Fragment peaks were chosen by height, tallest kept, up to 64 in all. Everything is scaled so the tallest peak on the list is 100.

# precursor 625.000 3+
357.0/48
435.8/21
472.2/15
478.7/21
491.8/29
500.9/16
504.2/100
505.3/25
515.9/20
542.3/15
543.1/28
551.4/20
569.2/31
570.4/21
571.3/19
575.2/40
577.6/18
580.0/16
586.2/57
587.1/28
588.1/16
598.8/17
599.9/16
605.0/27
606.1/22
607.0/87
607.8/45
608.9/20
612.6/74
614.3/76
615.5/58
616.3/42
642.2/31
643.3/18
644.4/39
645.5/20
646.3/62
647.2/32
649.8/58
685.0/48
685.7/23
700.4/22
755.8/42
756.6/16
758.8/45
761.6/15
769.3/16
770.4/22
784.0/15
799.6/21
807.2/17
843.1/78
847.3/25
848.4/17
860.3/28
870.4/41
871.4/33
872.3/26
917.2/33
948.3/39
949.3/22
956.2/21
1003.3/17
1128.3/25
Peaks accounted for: {"357.0": "y(3) +PLK", "504.2": "y(4) +F", "575.2": "y(5) +A", "646.3": "y(6) +A", "860.3": "y(8) +DV", "917.2": "y(9) +G", "515.9": "y(10)++ +I", "551.4": "y(11)++ +A", "644.4": "y(12)++ +W", "799.6": "y(15)++ +PNV", "586.2": "b(6)", "956.2": "b(9) +WAI", "478.7": "b(9)++", "1128.3": "b(11) +GD", "614.3": "b(12)++ +V", "649.8": "b(13)++ +A", "758.8": "b(15)++ +AF", "807.2": "b(16)++ +P", "843.1": "y(16)++ or b(8)", "505.3": "y(4) iso1", "587.1": "b(6) iso1", "647.2": "y(6) iso1"}
Assignment: TSSPNVWAIGDVAAFPLK
Estimated confidence: 99%
Alternatives: -
Formula: C87H133N21O25
Share of listed intensity explained: 44%
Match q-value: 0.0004
Organism: Ceratopteris richardii
Order not fixed by the main ion series: T1-S3, P4-V6, L17-K18

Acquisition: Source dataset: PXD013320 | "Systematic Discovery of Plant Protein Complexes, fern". Organism: Ceratopteris richardii. Conditions of this sample: run type: fraction series; material: frond extract; extract: native extract, size exclusion chromatography. The digestion used trypsin. The mass spectrometer was Orbitrap Fusion. MS2 resolution: low (0.5 m/z tolerance).